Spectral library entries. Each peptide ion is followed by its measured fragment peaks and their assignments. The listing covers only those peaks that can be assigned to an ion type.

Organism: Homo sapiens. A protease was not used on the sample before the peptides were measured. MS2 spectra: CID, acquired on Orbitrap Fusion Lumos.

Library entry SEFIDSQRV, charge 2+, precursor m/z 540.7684
189.087 = 6 [a2]
217.082 = 31 [b2]
364.149 = 46 [b3]
432.732 = 24 [y7²⁺]
473.224 = 6 [b8-H2O²⁺]
477.233 = 34 [b4]
482.230 = 66 [b8²⁺]
489.276 = 20 [y4]
586.293 = 5 [y5-H2O]
592.261 = 13 [b5]
604.305 = 100 [y5]
717.388 = 51 [y6]
807.356 = 6 [b7]
864.456 = 97 [y7]
Chance of being right: 99%

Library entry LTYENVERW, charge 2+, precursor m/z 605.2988
205.097 = 16 [y1]
215.138 = 10 [b2]
265.117 = 4 [TY internal]
293.112 = 13 [YE internal]
360.190 = 16 [b3-H2O]
361.197 = 34 [y2]
490.240 = 66 [y3]
494.246 = 12 [b8-H2O²⁺]
494.742 = 7 [b8-NH3²⁺]
498.232 = 49 [y7²⁺]
503.253 = 30 [b8²⁺]
507.245 = 13 [b4]
548.752 = 4 [y8²⁺]
589.308 = 23 [y4]
621.288 = 3 [b5]
702.345 = 11 [b6-H2O]
703.352 = 64 [y5]
720.355 = 15 [b6]
814.381 = 4 [y6-H2O]
831.388 = 8 [b7-H2O]
832.393 = 42 [y6]
849.399 = 50 [b7]
988.480 = 4 [b8-NH3]
995.458 = 97 [y7]
1005.499 = 100 [b8]
1096.510 = 4 [y8]
Chance of being right: 99%